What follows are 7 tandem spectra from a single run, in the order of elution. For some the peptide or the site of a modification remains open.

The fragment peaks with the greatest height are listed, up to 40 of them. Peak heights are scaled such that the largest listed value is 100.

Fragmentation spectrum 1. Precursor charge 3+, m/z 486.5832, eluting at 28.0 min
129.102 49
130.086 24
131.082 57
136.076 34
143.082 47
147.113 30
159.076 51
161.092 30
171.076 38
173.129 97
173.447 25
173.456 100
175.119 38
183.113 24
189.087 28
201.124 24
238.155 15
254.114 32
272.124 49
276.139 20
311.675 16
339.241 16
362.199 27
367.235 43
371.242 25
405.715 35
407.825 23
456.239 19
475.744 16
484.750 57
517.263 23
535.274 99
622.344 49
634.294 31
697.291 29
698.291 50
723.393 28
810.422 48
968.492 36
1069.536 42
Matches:
- STTVTGTSTGH(cam)PVR, likely, 75%
Peak labels: 131.08 is int. TG-CO, 159.08 is int. TG, 161.09 is a2+, 171.08 is b2-H2O+, 173.13 is int. TV-CO, 175.12 is y1+, 183.11 is int. TV-H2O, 189.09 is b2+, 201.12 is int. TV, 272.12 is b3-H2O+, 311.68 is y5++, 362.20 is y6++, 371.24 is y3+, 405.72 is y7++, 456.24 is y8++, 475.74 is y9-H2O++, 484.75 is y9++, 535.27 is y10++, 622.34 is y5+, 723.39 is y6+, 810.42 is y7+, 968.49 is y9+, 1069.54 is y10+

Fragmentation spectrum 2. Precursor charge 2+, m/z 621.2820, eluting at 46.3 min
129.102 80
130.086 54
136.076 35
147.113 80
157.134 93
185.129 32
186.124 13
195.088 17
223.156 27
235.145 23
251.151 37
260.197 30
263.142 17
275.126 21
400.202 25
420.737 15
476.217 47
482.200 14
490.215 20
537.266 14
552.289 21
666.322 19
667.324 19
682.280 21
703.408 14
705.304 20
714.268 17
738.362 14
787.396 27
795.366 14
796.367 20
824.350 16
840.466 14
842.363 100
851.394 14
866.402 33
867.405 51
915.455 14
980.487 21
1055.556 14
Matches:
- KGPFC(cam)DHHLM, likely, 70%
Peak labels: 186.12 is b2+, 263.14 is y2+, 400.20 is y3+, 490.22 is b8++, 537.27 is y4+, 705.30 is b6+, 824.35 is b7-H2O+, 842.36 is b7+

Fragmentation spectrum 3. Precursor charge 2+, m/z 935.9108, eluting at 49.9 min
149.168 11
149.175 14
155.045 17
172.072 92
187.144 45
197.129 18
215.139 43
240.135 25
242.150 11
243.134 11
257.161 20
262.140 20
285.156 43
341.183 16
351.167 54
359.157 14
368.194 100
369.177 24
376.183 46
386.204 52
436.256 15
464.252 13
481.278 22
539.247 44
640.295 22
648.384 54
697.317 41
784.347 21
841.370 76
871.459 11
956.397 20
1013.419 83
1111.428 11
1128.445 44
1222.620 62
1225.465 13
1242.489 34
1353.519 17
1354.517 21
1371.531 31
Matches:
- GNITIENN(deam)GDGSGTYNDK selected as M+1, probable, 90%
Backbone bonds with an ion: 15 of 17
From protein: OmpA family protein (HMPREF0397_0908, D5RCH3)
Residues whose order the peaks leave open: G1-N2, D17-K18
Peak labels: 155.05 is b2-NH3+, 172.07 is b2+, 187.14 is int. IT-CO, 197.13 is int. IT-H2O, 215.14 is int. IT, 243.13 is int. IE, 257.16 is a3+, 262.14 is y2+, 285.16 is b3+, 359.16 is y3-NH3+, 368.19 is b4-H2O+, 369.18 is b4-NH3+, 376.18 is y3+, 386.20 is b4+, 481.28 is b5-H2O+, 539.25 is y4+, 640.30 is y5+, 697.32 is y6+, 784.35 is y7+, 841.37 is y8+, 956.40 is y9+, 1013.42 is y10+, 1111.43 is y11-NH3+, 1128.45 is y11+, 1225.47 is y12-NH3+, 1242.49 is y12+, 1353.52 is y13-H2O+, 1354.52 is y13-NH3+, 1371.53 is y13+

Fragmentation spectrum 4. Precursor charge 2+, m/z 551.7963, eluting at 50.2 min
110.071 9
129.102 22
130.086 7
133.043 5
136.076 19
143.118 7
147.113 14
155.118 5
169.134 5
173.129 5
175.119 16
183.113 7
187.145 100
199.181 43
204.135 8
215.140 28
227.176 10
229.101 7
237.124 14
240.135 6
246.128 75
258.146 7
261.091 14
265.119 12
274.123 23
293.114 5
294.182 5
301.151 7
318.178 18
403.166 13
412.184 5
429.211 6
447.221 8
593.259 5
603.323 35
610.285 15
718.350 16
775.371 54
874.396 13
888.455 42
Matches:
- TIIGN(deam)NNSIR, probable, 95%
Backbone bonds with an ion: 5 of 9
From protein: Acyl-[acyl-carrier-protein]--UDP-N-acetylglucosamine O-acyltransferase (lpxA, Q8RFU2)
Residues whose order the peaks leave open: T1-I2, N6-I9
Peak labels: 175.12 is y1+, 187.15 is a2+, 199.18 is int. II-CO, 215.14 is b2+, 227.18 is int. II, 429.21 is int. NNSI, 603.32 is y5+, 718.35 is y6+, 775.37 is y7+, 888.46 is y8+

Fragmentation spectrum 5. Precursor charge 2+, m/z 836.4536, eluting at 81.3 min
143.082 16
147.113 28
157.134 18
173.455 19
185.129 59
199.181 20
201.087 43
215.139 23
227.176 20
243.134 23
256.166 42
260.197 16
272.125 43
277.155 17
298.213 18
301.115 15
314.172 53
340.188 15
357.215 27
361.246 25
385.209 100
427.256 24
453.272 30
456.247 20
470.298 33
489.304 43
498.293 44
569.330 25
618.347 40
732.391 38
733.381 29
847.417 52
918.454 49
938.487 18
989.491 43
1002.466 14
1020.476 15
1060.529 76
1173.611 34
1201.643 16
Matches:
- SIVIAYSPC(cam)INHGIK, unlikely, 20%
- ELIDKRLAVDDEGAK, unlikely, 5%
Peak labels (first sequence): 147.11 is y1+, 260.20 is y2+, 938.49 is y8+

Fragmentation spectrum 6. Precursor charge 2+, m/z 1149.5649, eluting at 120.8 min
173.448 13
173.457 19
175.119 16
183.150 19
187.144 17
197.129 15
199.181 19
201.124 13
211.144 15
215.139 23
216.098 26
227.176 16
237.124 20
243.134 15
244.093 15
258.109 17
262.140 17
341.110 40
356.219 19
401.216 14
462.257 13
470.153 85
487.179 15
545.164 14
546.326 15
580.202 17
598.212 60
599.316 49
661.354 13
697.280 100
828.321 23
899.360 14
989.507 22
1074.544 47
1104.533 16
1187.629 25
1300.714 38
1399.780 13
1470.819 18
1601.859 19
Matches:
- ENN(-nh3)EQVMAVLIGENLDEAAKK, possible, 50%
- ENNEQ(-nh3)VMAVLIGENLDEAAKK, unlikely, 15%
- EN(-nh3)NEQVMAVLIGENLDEAAKK, unlikely, 5%
Peak labels (first sequence): 199.18 is int. LI-CO, 216.10 is a2+, 227.18 is int. LI, 244.09 is b2+, 258.11 is int. EQ, 341.11 is b3+, 470.15 is b4+, 546.33 is y5+, 580.20 is b5-H2O+, 598.21 is b5+, 661.35 is y6+, 697.28 is b6+, 828.32 is b7+, 899.36 is b8+, 1074.54 is y10+, 1187.63 is y11+, 1300.71 is y12+, 1399.78 is y13+, 1470.82 is y14+, 1601.86 is y15+

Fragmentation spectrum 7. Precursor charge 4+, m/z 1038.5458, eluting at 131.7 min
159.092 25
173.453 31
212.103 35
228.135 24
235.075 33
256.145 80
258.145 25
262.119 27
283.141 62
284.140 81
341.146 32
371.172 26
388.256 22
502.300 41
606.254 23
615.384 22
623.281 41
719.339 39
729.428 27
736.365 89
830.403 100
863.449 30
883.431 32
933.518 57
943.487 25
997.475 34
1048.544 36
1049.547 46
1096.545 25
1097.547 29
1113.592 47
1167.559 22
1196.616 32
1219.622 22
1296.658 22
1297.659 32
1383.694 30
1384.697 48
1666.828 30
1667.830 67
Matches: no confident match

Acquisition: The biological material was derived from Fusobacterium nucleatum subsp. nucleatum ATCC 23726. The sample: strain: ATCC 23726; material: cells; genome: NZ_CP028109.1. Proteins were subjected to digestion with trypsin. How were the spectra acquired? On Orbitrap Fusion, using HCD.